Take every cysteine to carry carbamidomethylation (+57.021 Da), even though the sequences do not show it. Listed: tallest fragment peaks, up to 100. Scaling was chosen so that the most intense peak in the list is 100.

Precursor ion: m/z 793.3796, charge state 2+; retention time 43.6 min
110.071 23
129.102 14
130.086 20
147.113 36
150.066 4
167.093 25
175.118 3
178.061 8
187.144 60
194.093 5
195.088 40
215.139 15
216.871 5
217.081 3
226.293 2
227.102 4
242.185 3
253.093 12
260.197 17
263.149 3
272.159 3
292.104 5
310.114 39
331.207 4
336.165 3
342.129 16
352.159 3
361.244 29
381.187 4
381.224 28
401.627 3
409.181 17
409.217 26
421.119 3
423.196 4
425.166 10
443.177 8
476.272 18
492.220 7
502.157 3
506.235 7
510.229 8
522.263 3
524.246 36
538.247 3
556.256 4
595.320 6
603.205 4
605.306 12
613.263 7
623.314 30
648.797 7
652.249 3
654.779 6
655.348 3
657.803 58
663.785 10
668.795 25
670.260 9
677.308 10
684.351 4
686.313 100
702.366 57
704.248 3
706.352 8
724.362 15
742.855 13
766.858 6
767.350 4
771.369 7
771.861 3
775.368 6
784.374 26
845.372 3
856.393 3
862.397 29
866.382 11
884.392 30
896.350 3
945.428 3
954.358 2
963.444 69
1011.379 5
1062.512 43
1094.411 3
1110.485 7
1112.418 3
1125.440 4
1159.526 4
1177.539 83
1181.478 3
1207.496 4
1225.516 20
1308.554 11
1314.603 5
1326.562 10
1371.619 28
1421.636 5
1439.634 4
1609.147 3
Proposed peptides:
1) TIGHDVTCPEDTIK (prob. 0.99)
Error: -0.5 ppm
Matched intensity: 86%
Cleavages seen: 12 of 13
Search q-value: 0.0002
From protein: Phosphomannomutase (A0A0F7SI10)
Protein positions: 244-257
Species: Phaffia rhodozyma
Assignments:
- y12^2, 686.313
- y10, 1177.539
- y8, 963.444
- a2, 187.144
- y11^2, 657.803
- y6, 702.366
- y9, 1062.512
- internal GH, 195.088
- internal GHD, 310.114
- b5, 524.246
- y1, 147.113
- b8, 884.392
- b6, 623.314
- y7, 862.397
- y3, 361.244
- a4, 381.224
- y12, 1371.619
- precursor-H2O^2, 784.374
- b4, 409.217
- internal GH-CO, 167.093
- immonium H, 110.071
- b11, 1225.516
- y1-NH3, 130.086
- y4, 476.272
- y2, 260.197
- internal GHDV, 409.181
- internal PED, 342.129
- b2, 215.139
- b7, 724.362
- y1-H2O, 129.102
- y13^2, 742.855
- internal HD, 253.093
- b8-H2O, 866.382
- b12-H2O, 1308.554
- y12-H2O^2, 677.308
- b12, 1326.562
- b12^2, 663.785
- internal PEDT, 443.177
- b7-H2O, 706.352
- b5-H2O, 506.235
- b10, 1110.485
- y11-H2O^2, 648.797
- b11^2, 613.263
- a6, 595.320
- b12-H2O^2, 654.779
- b13-H2O, 1421.636
- y11, 1314.603
- y10-H2O, 1159.526
- b11-H2O, 1207.496
- b13, 1439.634
- internal PE, 227.102
- y6-H2O, 684.351
- internal IGHD, 423.196
- b3, 272.159
- y2-H2O, 242.185
- internal HDV, 352.159
- internal CPED, 502.157
- a8, 856.393
- y8-H2O, 945.428
- y7-NH3, 845.372
- internal DT, 217.081

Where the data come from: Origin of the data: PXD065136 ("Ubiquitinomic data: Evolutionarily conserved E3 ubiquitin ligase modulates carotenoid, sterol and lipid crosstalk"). Organism: Phaffia rhodozyma. Experimental condition: strain: CBS 6938; genotype: wild type; material: cells; time: 12 h culture; extract: K-ε-GG ubiquitin remnant peptide enrichment. The enzyme used for digestion was trypsin. Instrument: Q Exactive HF-X, HCD.